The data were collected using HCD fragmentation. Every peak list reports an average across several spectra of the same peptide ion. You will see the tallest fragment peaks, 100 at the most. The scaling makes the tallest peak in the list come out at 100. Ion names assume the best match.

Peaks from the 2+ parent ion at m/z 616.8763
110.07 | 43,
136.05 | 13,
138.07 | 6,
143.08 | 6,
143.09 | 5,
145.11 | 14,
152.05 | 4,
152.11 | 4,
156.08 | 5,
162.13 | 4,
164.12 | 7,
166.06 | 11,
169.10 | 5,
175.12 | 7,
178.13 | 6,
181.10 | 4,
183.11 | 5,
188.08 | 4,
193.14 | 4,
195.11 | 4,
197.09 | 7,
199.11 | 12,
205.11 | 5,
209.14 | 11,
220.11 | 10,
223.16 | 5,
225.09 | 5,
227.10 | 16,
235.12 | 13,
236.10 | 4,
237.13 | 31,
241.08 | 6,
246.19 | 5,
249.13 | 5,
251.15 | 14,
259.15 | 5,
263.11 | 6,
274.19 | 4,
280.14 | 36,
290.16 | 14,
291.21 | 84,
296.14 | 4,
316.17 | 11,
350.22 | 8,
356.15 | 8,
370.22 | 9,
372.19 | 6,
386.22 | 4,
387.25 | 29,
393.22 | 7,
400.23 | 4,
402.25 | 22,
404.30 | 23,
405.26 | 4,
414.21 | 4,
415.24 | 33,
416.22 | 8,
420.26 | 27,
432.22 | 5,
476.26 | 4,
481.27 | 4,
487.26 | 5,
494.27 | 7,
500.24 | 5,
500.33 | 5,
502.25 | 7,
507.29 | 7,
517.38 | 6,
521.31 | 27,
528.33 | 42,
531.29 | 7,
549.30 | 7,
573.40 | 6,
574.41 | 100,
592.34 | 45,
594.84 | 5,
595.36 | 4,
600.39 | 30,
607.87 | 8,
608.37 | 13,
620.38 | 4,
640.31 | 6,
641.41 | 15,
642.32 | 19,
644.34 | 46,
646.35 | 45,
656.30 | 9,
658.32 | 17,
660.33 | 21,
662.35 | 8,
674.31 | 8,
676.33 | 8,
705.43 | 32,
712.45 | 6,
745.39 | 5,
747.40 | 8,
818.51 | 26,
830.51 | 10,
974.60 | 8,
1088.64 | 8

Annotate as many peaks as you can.
291.21 [y1]; 592.34 [y4]; 528.33 [b4]; 415.24 [b3]; 705.43 [y5]; 387.25 [a3]; 521.31 [y3]; 420.26 [y2]; 818.51 [y6]; 402.25 [y2-18]; 641.41 [b5]; 145.11 [tag ion]; 608.37 [prec-17(2+)]; 316.17 [b2]; 974.60 [y8]; 607.87 [prec-18(2+)]; 712.45 [b6]; 259.15 [b1]; 500.33 [a4]; 274.19 [y1-17]

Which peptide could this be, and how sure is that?
(+144.10)-NGVIIATEK(+144.10) - 0.99

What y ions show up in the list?
y1, y2, y3, y4, y5, y6 and y8.